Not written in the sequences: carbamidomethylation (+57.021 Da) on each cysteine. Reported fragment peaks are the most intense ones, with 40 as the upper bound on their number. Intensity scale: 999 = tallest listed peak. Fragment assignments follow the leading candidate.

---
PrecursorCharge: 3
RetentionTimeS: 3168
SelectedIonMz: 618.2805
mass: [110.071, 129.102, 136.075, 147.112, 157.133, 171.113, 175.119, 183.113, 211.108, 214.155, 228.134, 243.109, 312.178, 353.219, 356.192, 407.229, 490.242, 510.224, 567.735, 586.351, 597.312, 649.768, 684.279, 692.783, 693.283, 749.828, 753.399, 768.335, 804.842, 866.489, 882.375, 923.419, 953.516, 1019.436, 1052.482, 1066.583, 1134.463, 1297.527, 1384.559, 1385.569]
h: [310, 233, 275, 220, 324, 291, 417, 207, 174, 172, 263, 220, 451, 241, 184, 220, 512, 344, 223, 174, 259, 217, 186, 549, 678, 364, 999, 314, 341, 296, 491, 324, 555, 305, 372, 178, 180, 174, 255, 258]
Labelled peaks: {"y10^2+ isotope": 693.283, "y10^2+": 692.783, "y3": 490.242, "y6": 882.375, "y1": 175.119, "y7^2+": 510.224, "y12-17^2+": 804.842, "y5": 768.335, "Imm-H": 110.071, "y7": 1019.436, "Imm-Y": 136.075, "b2": 228.134, "y10 isotope": 1385.569, "y10": 1384.559, "y8^2+": 567.735, "NQ internal": 243.109, "b3": 356.192, "y8": 1134.463, "b2-17": 211.108, "y9": 1297.527}
Proposed sequence: LNQISYDHNYDWER (0.99)
Precursor mass error: +1.1 ppm | Share of listed intensity explained: 51% | Backbone bonds with an ion: 10 of 13 | Protein: Cg8 family protein (TGME49_262640, A0A125YRH6) | Location: 57-70 | Neutral mass: 1851.820 Da | Order taken from the database: L1-N2, Y10-D11, W12-E13
Likely also present: VALSIGVAVDHR (2+, m/z 618.86): b2 171.113, y2 312.178, y5 597.312, y7 753.399, y8 866.489, y9 953.516

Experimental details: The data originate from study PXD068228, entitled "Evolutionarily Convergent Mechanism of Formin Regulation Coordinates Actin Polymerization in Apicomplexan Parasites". Sample origin: Toxoplasma gondii ME49. The study asks how formin 1 (FRM1) in Toxoplasma gondii is positioned at the parasite apex and regulated during the switch from intracellular replication to motility. Proteins bound to beads, likely co-purifying with FRM1, were identified by mass spectrometry; this revealed a complex with a protein methyltransferase. Experimental condition: strain: ME49; extract: in-gel tryptic digest. Protease: trypsin. Instrument: Orbitrap Eclipse.